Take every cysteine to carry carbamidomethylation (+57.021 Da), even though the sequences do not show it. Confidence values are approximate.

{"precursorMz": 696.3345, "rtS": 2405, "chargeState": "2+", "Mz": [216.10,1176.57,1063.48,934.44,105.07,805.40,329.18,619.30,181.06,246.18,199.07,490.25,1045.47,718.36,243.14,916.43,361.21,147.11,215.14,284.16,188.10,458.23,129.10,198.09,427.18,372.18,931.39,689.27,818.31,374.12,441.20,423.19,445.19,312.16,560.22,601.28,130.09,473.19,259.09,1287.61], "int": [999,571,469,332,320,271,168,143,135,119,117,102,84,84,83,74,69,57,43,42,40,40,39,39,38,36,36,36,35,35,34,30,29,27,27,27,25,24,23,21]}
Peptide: SQLEESVEEDVK (0.99)
Explained intensity: 86%
Protein: Receptor-interacting serine/threonine-protein kinase 1 (RIPK1, Q13546)
Protein positions: 291-302
Protein's organism: Homo sapiens
Measured neutral mass: 1390.654 Da
Peptide ends: one end was not made by the enzyme
Order not shown by the fragments: S1-Q2
Matched peaks: y1 at 147.11, y2 at 246.18, y3 at 361.21, y4 at 490.25, y5 at 619.30, y6 at 718.36, y7 at 805.40, y8 at 934.44, y9 at 1063.48, y10 at 1176.57, b2 at 216.10, b3 at 329.18, b4 at 458.23, y1-H2O at 129.10, y1-NH3 at 130.09, y5-H2O at 601.28, y8-H2O at 916.43, y9-H2O at 1045.47, y11-NH3 at 1287.61, b2-H2O at 198.09, b2-NH3 at 199.07, b3-NH3 at 312.16, b4-NH3 at 441.20, a2 at 188.10, int(LE-CO) at 215.14, int(LE) at 243.14, int(EE) at 259.09, int(LEE) at 372.18, int(EED) at 374.12, int(EESV) at 445.19, int(VEED) at 473.19

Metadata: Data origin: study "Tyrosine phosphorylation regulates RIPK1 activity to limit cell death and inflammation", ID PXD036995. The sample derives from Homo sapiens. Experimental condition: strain: HEK293T; material: cells; genotype: overexpression of Flag-tagged human RIPK1; treatment: anti-Flag pull-down of Flag-RIPK1; extract: anti-Flag immunoprecipitate, in-gel tryptic digest. Enzymatic digestion was performed using trypsin. Mass spectrometer: Orbitrap Fusion. Fragmentation method: HCD.